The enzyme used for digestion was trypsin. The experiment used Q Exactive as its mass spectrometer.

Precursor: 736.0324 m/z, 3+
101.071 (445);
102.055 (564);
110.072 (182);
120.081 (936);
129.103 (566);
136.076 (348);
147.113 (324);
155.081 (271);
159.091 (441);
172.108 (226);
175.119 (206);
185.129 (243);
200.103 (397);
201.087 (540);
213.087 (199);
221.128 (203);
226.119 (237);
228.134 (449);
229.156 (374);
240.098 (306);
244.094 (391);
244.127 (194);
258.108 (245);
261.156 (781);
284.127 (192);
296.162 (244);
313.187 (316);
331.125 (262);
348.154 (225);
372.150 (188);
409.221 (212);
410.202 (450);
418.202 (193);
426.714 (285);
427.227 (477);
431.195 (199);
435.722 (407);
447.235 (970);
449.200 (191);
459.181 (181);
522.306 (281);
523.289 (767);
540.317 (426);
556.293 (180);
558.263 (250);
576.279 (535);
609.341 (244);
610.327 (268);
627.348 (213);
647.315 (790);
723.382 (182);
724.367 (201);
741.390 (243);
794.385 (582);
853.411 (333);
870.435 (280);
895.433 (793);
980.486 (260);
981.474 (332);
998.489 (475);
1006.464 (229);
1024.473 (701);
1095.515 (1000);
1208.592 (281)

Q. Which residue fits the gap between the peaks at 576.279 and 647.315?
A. The separation is 71.036, consistent with alanine (A) at residue mass 71.037.

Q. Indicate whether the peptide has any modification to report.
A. No.

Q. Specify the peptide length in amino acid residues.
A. The peptide is 19 residues long.

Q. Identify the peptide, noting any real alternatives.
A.
1. QALNLSNEQLAETFAEWNK | 99%

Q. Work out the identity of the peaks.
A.
101.07,a1
102.06,E immonium
120.08,F immonium
129.10,y1-H2O
147.11,y1
159.09,W immonium
172.11,a2
185.13,int(AL)
200.10,b2
201.09,int(AE)
228.13,int(LN)
240.10,int(EQ-H2O)
244.09,int(NE)
244.13,y2-NH3
258.11,int(EQ)
261.16,y2
296.16,b3-NH3
313.19,b3
331.13,int(SNE)
348.15,int(FAE)
372.15,int(NEQ)
409.22,b4-H2O
410.20,b4-NH3
427.23,b4
447.24,y3
449.20,int(AETF)
459.18,int(SNEQ)
522.31,b5-H2O
523.29,b5-NH3
540.32,b5
558.26,y4-H2O
576.28,y4
609.34,b6-H2O
627.35,b6
647.32,y5
723.38,b7-H2O
724.37,b7-NH3
741.39,b7
794.39,y6
853.41,b8-NH3
870.44,b8
895.43,y7
980.49,b9-H2O
998.49,b9
1006.46,y8-H2O
1024.47,y8
1095.52,y9
1208.59,y10